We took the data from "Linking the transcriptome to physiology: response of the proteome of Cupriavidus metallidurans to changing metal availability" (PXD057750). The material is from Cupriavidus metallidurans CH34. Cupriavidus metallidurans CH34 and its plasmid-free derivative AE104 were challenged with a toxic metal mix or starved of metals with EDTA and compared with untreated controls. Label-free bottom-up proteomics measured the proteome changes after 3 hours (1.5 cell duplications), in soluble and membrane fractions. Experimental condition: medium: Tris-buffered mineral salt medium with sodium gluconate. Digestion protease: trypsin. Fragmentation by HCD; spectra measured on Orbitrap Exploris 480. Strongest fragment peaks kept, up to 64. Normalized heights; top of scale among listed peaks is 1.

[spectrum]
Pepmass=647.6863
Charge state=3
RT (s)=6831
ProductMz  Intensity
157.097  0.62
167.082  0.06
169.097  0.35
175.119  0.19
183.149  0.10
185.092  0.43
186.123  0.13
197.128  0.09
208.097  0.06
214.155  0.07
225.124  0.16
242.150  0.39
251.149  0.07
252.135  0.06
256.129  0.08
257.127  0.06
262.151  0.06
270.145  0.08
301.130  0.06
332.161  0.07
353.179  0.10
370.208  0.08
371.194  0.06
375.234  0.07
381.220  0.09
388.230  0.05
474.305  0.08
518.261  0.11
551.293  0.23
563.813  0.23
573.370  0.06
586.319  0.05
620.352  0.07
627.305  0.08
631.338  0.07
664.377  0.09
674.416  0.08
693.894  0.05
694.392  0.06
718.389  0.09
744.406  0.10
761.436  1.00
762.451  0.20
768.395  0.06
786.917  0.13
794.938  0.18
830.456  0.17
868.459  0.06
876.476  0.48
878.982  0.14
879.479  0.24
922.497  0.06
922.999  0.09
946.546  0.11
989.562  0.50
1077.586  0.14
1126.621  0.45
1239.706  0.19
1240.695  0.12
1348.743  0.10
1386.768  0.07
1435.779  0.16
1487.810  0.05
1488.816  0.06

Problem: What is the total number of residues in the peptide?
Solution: Peptide length = 18 residues.

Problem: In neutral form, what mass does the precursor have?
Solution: Subtract 1.00728 from the m/z and multiply the result by 3: 1940.037 Da.

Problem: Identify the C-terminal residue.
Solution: That is arginine (R).

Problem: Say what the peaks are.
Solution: y1 (175.12), y2 (262.15), y3 (375.23), y4 (474.31), y5 (573.37), y6 (674.42), y8 (876.48), y9 (989.56), y10 (1126.62), y10++ (563.81), y11 (1239.71), y11++ (620.35), y12 (1386.77), y12++ (693.89), y13 (1487.81), y13++ (744.41), y14++ (794.94), y15++ (830.46), y16++ (878.98), y16+++ (586.32), y17++ (922.50), b2 (185.09), b4 (353.18), b2-H2O (167.08), a2 (157.10), internal-PA (169.10), internal-LH (251.15), internal-PAT-H2O (252.14), internal-SPA (256.13), internal-PAT (270.15), internal-PATT (371.19), internal-PATTF (518.26), y12++ 13C (694.39), y16++ 13C (879.48), y17++ 13C (923.00), y13 13C (1488.82)

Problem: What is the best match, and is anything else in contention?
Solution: PSPATTFLHLDSTVVLSR (prob. 99%)